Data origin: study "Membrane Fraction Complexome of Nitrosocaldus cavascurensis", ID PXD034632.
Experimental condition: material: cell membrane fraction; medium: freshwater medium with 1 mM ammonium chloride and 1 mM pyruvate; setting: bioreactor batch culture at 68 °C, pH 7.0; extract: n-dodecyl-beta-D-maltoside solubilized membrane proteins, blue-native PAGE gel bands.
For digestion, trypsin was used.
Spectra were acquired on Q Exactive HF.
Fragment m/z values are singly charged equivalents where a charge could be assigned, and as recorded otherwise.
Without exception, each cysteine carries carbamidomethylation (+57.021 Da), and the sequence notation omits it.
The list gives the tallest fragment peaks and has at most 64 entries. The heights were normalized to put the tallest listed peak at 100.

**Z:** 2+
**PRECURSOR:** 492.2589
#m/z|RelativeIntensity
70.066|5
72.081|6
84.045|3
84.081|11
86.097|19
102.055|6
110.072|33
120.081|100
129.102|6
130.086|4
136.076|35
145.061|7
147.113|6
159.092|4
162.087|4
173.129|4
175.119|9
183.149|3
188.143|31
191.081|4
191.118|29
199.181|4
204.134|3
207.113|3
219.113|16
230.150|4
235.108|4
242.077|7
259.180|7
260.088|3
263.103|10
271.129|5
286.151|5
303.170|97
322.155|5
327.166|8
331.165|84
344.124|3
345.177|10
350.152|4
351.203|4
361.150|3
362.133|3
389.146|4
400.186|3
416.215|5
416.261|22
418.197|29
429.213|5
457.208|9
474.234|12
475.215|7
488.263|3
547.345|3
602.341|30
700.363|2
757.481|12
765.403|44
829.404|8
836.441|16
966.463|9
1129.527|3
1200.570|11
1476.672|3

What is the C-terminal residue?
R = arginine.

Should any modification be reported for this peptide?
No reportable modification.

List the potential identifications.
FAYWLQR
Probability: 0.99

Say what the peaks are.
120.08 = Imm-F; 765.40 = y5; 136.08 = Imm-Y; 602.34 = y4; 191.12 = a2; 416.26 = y3; 86.10 = Imm-L/I; 219.11 = b2; 836.44 = y6; 175.12 = y1; 286.15 = y2-NH3; 159.09 = Imm-W; 84.05 = Imm-Q-NH3

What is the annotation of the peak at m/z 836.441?
It is y6 at m/z 836.441: the last 6 residues (AYWLQR), charge 1+.

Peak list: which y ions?
y1, y3, y4, y5 and y6.

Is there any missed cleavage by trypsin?
No.